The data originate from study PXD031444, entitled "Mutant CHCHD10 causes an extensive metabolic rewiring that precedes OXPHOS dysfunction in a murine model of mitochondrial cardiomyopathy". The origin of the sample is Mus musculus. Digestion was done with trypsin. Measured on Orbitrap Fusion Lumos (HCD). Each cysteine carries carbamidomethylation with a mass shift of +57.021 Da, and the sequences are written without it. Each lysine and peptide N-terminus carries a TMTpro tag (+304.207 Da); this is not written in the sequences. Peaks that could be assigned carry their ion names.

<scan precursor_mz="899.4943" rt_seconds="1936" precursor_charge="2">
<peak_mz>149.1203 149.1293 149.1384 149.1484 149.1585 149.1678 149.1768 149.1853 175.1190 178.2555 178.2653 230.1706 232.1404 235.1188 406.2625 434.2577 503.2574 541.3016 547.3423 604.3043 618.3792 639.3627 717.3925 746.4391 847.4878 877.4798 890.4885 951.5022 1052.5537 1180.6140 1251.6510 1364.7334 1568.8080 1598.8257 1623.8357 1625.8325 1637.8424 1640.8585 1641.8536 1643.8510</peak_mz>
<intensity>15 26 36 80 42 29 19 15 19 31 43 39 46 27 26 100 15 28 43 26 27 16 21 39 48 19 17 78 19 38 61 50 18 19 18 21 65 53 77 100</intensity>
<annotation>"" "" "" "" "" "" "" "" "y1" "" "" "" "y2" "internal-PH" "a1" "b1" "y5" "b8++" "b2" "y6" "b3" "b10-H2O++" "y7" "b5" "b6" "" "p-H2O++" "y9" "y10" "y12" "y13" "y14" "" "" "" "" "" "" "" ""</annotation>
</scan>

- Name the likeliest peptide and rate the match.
  EIAGATPHITAAEGR
Confidence: 0.99

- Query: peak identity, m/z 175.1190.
  Ion: y1. m/z: 175.1190. Corresponds to the last residue (R), charge 1+.